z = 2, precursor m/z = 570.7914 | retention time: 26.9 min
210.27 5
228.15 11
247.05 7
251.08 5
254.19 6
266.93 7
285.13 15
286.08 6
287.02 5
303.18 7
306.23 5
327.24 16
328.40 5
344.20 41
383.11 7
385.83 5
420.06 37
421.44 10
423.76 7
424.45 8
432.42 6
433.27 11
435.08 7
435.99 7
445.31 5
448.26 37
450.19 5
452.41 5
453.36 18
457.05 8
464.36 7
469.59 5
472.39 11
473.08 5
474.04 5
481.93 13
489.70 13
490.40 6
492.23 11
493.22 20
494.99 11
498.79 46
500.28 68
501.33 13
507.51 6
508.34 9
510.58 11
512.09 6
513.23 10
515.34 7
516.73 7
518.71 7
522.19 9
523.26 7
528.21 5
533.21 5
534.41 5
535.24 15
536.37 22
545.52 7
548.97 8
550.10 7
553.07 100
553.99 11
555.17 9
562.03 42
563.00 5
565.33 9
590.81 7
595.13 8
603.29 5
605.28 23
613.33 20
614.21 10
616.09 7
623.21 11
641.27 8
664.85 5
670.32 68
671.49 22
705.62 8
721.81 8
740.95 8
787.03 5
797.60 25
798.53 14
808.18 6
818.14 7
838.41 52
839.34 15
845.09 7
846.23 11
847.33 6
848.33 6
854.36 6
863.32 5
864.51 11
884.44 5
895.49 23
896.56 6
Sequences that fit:
- GSTGPAGIRGPNG (confident)
Modifications: none
Chemical formula: C46H77N17O17
Theoretical neutral mass: 1139.5683 Da
Cleavages seen: 8 of 12
Protein match: Collagen alpha-2(I) chain (Col1a2, Q01149)
Residues: 430-442
Species: Mus musculus
Specificity: one end was not made by the enzyme
Order taken from the database: G1-S2, P5-A6, P11-G13
Annotation:
228.15: b(3)-H2O
285.13: b(4)-H2O
303.18: b(4)
344.20: y(4)
420.06: y(9)(2+)
448.26: y(10)(2+)
498.79: y(11)(2+)
500.28: y(5)
501.33: y(5) isotope
528.21: b(7)
562.03: precursor-H2O(2+)
613.33: y(6)
614.21: y(6) isotope
641.27: b(8)
670.32: y(7)
671.49: y(7) isotope
838.41: y(9)
839.34: y(9) isotope
854.36: b(10)
895.49: y(10)
896.56: y(10) isotope

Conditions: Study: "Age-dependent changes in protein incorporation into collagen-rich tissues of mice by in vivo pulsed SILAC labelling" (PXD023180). The sample analysed here came from Mus musculus. The sample: treatment: pulsed SILAC heavy lysine diet. The protease here was trypsin. Fragmented by CID. Fragment m/z values are accurate only to about 0.5.